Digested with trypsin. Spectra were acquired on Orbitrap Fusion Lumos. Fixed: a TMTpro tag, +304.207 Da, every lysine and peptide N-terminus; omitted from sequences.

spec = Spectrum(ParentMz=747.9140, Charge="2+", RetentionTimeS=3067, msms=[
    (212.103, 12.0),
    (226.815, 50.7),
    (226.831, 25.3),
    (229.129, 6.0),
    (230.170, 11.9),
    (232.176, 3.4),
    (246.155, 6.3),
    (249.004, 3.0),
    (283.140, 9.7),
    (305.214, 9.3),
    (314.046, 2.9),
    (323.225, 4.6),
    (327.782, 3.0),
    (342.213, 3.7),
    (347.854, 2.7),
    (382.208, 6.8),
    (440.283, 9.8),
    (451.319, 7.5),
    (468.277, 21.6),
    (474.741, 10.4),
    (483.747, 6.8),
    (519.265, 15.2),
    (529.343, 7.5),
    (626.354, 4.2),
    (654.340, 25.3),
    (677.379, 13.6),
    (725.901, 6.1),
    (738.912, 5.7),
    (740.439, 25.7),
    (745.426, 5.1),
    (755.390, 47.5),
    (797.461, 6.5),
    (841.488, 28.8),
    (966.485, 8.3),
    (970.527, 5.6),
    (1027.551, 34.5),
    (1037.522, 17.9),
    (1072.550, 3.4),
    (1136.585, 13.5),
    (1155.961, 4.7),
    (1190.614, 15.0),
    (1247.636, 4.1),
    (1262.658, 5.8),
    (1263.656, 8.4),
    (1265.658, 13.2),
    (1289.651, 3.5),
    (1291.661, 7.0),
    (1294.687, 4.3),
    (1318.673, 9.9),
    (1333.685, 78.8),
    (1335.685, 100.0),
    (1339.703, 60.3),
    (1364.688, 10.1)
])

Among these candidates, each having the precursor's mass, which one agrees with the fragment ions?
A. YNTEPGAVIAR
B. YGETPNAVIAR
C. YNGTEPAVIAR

Answer: B
Matched b and y ions stand at 8 for A, 12 for B and 7 for C.

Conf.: 99%
Ions assigned: 229.129 [y2-17], 246.155 [y2], 283.140 [int(PNA)], 305.214 [cleaved tag], 342.213 [y3-17], 382.208 [int(PNAV)], 440.283 [a1], 468.277 [b1], 529.343 [y5], 654.340 [b3], 738.912 [p-18^2+], 740.439 [y7], 755.390 [b4], 841.488 [y8], 966.485 [b6], 970.527 [y9], 1027.551 [y10], 1037.522 [b7], 1136.585 [b8]